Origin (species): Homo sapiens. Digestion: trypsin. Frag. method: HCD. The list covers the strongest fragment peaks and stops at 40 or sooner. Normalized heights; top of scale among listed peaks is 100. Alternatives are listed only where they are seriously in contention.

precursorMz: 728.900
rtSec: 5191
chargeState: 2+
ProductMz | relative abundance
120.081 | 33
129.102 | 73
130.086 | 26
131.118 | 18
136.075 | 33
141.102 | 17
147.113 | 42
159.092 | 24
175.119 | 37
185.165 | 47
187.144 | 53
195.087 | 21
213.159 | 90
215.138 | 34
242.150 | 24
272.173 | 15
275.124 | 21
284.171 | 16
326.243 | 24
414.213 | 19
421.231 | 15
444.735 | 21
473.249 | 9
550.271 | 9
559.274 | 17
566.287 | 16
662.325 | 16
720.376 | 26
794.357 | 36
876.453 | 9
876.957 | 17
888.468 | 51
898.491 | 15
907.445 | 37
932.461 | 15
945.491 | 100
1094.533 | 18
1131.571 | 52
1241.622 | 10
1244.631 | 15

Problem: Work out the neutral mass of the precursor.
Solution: That works out to 1455.785 Da: (m/z − 1.00728) × 2.

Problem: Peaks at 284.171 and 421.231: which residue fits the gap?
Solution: It works out to 137.060, which fits histidine (H) (residue mass 137.059).

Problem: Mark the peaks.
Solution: y1 +K (147.113), y2 +H (284.171), y3 +H (421.231), y4 +E (550.271), y6 +AV (720.376), y8 +PA (888.468), y8(2+) (444.735), y9 +G (945.491), y9(2+) (473.249), y10 +W (1131.571), y10(2+) (566.287), b2 +VL (213.159), b3 +L (326.243), y1-H2O (129.102), y1-NH3 (130.086), a2 (185.165), internal-AAV (242.150), internal-HH (275.124), imm. W (159.092)

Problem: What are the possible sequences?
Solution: VLLWGPAAVEHHK, 99%

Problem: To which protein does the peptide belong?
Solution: Nucleolar pre-ribosomal-associated protein 1 (URB1, O60287), residues 1563 to 1575.

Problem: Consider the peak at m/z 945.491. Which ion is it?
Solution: It is y9 at m/z 945.491: the last 9 residues (GPAAVEHHK), charge 1+.